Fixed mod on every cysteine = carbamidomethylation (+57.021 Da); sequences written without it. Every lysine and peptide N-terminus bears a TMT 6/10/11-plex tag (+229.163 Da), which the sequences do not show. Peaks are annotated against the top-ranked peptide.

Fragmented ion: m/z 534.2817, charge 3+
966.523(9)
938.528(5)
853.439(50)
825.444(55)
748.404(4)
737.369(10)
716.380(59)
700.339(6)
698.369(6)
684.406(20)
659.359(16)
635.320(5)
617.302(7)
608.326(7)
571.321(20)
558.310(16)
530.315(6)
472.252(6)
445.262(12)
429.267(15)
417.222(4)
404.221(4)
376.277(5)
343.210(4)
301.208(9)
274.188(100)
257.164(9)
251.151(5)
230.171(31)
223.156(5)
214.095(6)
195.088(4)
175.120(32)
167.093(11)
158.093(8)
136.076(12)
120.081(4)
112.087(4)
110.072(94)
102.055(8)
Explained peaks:
- 175.120: y1
- 274.188: y2
- 635.320: y5
- 748.404: y6
- 301.208: b1
- 429.267: b2
- 558.310: b3
- 659.359: b4
- 716.380: b5
- 853.439: b6
- 966.523: b7
- 158.093: y1-NH3
- 257.164: y2-NH3
- 472.252: y4-CH4SO
- 571.321: y5-CH4SO
- 684.406: y6-CH4SO
- 698.369: b5-H2O
- 530.315: a3
- 825.444: a6
- 938.528: a7
- 167.093: GH-CO internal
- 195.088: GH internal
- 223.156: HL-CO internal
- 251.151: HL internal
- 102.055: immonium E
- 110.072: immonium H
- 112.087: immonium R-NH3
- 230.171: intact tag
Best candidate: AQETGHLVM(+15.99)DVR
Probability: 99%
Modifications: oxidation on M9 | Molecular formula: C64[13C]4H114N19[15N]O22S | Precursor mass error: -0.6 ppm | Bond coverage: 9 of 11 | Source protein: LIM domain only protein 7 (LMO7, Q8WWI1) | Location: 1111-1122 | Precursor neutral mass: 1599.823 Da | Stretches of unproven order: V8-D10

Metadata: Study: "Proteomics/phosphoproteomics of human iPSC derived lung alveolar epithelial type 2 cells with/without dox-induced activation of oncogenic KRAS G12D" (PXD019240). This one is from Homo sapiens. Sample details: strain: iPSC line with NKX2-1 GFP and SFTPC tdTomato reporters; material: iPSC-derived alveolar epithelial type 2 cells; genotype: doxycycline-inducible KRAS G12D in AAVS1; extract: whole proteome; tmt mix: doxycycline vs vehicle. The enzyme used for digestion was trypsin. The instrument was Q Exactive HF-X. Peaks come from MaxQuant's processed lists, in which most multiply charged fragments are given as 1+.